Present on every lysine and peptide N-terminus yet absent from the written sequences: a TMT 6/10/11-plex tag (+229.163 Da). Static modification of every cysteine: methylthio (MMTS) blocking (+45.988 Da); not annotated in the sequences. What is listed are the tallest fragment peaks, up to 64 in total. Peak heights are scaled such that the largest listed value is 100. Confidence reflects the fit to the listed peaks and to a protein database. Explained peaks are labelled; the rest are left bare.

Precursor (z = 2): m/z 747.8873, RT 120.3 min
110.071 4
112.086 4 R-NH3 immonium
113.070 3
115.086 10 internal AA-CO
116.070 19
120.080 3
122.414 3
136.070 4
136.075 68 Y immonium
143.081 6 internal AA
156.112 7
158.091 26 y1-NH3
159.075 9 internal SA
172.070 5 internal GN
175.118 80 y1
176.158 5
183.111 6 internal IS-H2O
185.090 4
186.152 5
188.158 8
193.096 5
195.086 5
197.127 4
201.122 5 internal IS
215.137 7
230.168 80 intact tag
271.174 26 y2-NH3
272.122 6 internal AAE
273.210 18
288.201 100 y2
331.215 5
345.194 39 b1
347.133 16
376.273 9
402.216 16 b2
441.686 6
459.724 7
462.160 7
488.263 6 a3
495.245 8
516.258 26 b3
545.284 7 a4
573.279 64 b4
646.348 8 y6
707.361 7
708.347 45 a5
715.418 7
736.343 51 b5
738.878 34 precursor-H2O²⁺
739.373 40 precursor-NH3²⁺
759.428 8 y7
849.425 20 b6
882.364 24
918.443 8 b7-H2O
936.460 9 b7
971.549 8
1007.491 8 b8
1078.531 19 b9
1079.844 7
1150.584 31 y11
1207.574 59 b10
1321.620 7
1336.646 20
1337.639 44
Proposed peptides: {"DGNGYISAAELR": "firm, 99%"}
Modifications: only the fixed ones
Molecular formula: C61[13C]4H104N17[15N]O22
Monoisotopic mass: 1493.7677 Da
Matched intensity: 76%
Bond coverage: 11 of 11
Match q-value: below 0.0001
Precursor neutral mass: 1493.760 Da
Order not shown by the fragments: none

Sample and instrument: The study covers Mus musculus and Rattus norvegicus. enzyme=trypsin. Instrument of acquisition: Q Exactive HF.